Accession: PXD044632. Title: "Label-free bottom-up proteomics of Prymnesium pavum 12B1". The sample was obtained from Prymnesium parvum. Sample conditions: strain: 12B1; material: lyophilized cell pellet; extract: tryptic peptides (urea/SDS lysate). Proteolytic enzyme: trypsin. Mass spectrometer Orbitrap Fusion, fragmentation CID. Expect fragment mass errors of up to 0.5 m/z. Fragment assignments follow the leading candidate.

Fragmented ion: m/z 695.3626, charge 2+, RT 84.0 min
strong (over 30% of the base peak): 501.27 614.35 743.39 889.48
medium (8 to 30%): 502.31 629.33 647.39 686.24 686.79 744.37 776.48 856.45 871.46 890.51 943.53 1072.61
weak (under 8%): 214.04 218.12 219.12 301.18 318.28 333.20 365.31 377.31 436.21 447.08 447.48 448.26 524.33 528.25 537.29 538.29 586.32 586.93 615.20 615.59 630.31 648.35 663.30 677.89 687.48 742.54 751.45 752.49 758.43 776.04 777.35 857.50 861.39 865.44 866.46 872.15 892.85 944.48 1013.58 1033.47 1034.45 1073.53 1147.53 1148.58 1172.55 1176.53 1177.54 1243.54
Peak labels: 501.27: y5; 889.48: b8; 743.39: y7; 614.35: y6; 776.48: b7; 629.33: b6-H2O; 647.39: b6; 890.51: b8 M+1; 943.53: y9; 502.31: y5 M+1; 1072.61: y10; 856.45: y8; 744.37: y7 M+1; 686.24: precursor-H2O(2+); 871.46: b8-H2O; 1172.55: b11; 944.48: y9 M+1; 777.35: b7 M+1; 586.32: y11(2+); 318.28: b3; 758.43: b7-H2O; 648.35: b6 M+1; 630.31: b6-H2O M+1; 1243.54: b12; 857.50: y8 M+1; 219.12: b2; 218.12: y2; 333.20: y3; 615.20: y6 M+1; 1073.53: y10 M+1
Hits:
#1 AFVESLEIPADAK (0.99)
PTMs: none
Elemental formula: C63H100N14O21
Matched intensity: 77%
Bond coverage: 10 of 12
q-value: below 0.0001
Source protein: Adenylosuccinate lyase (AB1Y20_004926, A0AB34IXG3)
Observed mass: 1388.711 Da